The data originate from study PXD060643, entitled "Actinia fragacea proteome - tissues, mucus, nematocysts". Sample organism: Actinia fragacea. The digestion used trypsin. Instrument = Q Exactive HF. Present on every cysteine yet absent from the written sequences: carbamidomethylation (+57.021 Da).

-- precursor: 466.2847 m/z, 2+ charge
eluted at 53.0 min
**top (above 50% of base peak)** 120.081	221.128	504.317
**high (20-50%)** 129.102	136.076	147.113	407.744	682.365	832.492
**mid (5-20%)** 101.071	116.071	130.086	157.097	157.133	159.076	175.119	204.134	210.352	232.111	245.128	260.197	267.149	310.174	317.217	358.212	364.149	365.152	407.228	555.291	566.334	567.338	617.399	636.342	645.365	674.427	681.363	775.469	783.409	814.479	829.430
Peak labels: 120.08 is immonium F | 129.10 is a2+ | 130.09 is y1-NH3+ | 147.11 is y1+ | 157.10 is b2+ | 159.08 is int GT | 245.13 is int PF | 260.20 is y2+ | 358.21 is int LPF | 407.74 is y8-H2O++ | 504.32 is y4+ | 617.40 is y5+ | 674.43 is y6+ | 775.47 is y7+ | 814.48 is y8-H2O+ | 832.49 is y8+
Interpretation: VGTGLPFIK
Match probability: 0.99
Modified residues: none; Chemical formula: C45H74N10O11; Calculated monoisotopic mass: 930.5539 Da; Explained intensity: 57%; From protein: Protein-S-isoprenylcysteine O-methyltransferase (LOC116308219, A0A6P8JD67); Protein positions: 263-271